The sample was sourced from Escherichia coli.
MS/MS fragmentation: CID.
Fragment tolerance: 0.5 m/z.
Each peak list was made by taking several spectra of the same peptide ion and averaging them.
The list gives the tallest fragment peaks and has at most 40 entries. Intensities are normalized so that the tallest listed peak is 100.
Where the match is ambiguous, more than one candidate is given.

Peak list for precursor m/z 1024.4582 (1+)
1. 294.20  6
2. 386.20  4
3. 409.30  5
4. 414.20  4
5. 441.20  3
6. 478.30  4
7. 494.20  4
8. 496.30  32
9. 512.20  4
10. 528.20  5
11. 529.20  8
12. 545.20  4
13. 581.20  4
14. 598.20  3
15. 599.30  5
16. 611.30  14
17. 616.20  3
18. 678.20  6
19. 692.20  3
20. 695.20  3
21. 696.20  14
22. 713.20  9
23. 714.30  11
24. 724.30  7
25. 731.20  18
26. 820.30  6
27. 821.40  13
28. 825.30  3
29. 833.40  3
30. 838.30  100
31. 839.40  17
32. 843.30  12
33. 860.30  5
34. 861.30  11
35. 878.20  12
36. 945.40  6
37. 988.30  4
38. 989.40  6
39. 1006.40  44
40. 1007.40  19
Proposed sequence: ADNLDSDFK
Match confidence: almost certain, 99%
Runners-up: none in contention
Modifications: none | Calculated mass: 1023.4509 Da | Backbone bonds with an ion: 5 of 8 | Organism: Escherichia coli | Residues whose order the peaks leave open: A1-D2, N3-L4, S6-D7
Annotated peaks: y4 = 496.30, y5 = 611.30, y7 = 838.30, b5 = 529.20, b7 = 731.20, b8 = 878.20, y7-NH3 = 821.40, b6-H2O = 598.20, b7-H2O = 713.20, b8-H2O = 860.30, precursor-H2O = 1006.40, y7 13C = 839.40